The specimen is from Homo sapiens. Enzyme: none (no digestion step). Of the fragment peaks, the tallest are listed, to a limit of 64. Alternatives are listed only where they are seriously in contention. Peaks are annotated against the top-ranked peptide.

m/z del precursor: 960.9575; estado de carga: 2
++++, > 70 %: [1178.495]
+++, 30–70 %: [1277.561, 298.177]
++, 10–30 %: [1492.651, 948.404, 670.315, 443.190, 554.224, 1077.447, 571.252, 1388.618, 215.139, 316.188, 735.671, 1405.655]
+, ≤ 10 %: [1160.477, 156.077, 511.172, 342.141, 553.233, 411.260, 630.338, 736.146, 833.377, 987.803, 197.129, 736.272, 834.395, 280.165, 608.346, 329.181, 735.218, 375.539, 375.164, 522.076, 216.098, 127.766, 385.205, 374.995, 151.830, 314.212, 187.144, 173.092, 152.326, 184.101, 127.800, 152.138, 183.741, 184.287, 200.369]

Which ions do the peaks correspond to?
y1 (156.08); a2 (187.14); b2-H2O (197.13); b2 (215.14); internal SQ (216.10); b3-H2O (298.18); b3 (316.19); internal LSQ (329.18); y3 (342.14); b4-H2O (411.26); y4 (443.19); y5-H2O (553.23); y5-NH3 (554.22); y5 (571.25); y6 (670.32); y7 (833.38); y8 (948.40); y9 (1077.45); y10-H2O (1160.48); y10 (1178.50); y11 (1277.56); y13 (1492.65)

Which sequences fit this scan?
- LTTLSQVTEDYVQTGEH 99%